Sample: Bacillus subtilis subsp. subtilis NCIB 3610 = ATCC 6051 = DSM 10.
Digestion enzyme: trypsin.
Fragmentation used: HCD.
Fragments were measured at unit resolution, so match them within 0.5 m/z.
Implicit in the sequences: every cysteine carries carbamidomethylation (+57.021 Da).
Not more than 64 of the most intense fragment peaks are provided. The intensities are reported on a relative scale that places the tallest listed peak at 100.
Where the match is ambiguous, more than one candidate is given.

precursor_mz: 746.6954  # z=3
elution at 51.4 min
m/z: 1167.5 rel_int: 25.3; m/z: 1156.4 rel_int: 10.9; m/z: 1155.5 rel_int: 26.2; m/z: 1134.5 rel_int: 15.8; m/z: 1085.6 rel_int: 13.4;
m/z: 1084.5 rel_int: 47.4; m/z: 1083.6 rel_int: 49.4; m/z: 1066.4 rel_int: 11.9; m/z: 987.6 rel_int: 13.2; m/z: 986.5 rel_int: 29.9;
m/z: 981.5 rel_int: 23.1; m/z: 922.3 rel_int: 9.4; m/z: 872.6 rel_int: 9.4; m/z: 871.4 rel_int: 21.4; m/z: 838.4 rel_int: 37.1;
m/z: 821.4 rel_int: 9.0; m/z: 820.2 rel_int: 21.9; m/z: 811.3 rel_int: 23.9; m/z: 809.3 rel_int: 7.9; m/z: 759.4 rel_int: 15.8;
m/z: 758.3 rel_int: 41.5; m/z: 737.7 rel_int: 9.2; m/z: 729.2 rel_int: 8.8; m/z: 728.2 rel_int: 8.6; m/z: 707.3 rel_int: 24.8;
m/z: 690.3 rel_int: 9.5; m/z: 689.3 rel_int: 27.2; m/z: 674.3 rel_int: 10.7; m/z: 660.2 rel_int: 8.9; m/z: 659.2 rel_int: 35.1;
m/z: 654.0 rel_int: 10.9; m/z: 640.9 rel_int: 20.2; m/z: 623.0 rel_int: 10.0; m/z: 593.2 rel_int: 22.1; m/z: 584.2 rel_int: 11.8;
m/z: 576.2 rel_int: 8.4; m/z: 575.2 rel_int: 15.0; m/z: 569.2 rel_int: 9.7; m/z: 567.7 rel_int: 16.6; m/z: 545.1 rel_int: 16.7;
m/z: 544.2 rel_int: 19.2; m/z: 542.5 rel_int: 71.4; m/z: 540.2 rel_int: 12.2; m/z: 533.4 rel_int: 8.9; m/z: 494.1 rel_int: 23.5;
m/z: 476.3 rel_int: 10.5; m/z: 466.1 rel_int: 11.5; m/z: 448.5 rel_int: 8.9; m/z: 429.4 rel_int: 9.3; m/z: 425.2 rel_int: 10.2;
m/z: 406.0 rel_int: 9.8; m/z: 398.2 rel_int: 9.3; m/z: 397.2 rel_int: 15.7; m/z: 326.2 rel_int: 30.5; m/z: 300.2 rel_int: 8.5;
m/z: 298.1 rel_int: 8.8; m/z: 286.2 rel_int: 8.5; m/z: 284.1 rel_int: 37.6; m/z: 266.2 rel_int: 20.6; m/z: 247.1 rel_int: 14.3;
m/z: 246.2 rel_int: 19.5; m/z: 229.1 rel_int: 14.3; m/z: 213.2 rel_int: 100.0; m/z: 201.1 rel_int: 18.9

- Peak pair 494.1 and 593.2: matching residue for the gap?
  The distance between the peaks is 99.1, which fits the residue mass of valine (V), 99.1.

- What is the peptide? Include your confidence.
  EVQHVNMMDAPDIVDFLHK (99%)

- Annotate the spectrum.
  * 201.1 = a2
* 229.1 = b2
* 284.1 = y2
* 397.2 = y3
* 494.1 = b4
* 542.5 = y9++
* 544.2 = y4
* 575.2 = b5-H2O
* 593.2 = b5
* 659.2 = y5
* 660.2 = y5 isotope
* 689.3 = b6-H2O
* 707.3 = b6
* 758.3 = y6
* 759.4 = y6 isotope
* 838.4 = b7
* 871.4 = y7
* 872.6 = y7 isotope
* 986.5 = y8
* 987.6 = y8 isotope
* 1083.6 = y9
* 1155.5 = b10
* 1156.4 = b10 isotope

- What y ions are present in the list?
  y2, y3, y4, y5, y6, y7, y8 and y9.

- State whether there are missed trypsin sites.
  Missed sites: 0.

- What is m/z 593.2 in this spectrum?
  The identity of the m/z 593.2 peak is b5: the first 5 residues (EVQHV), charge 1+.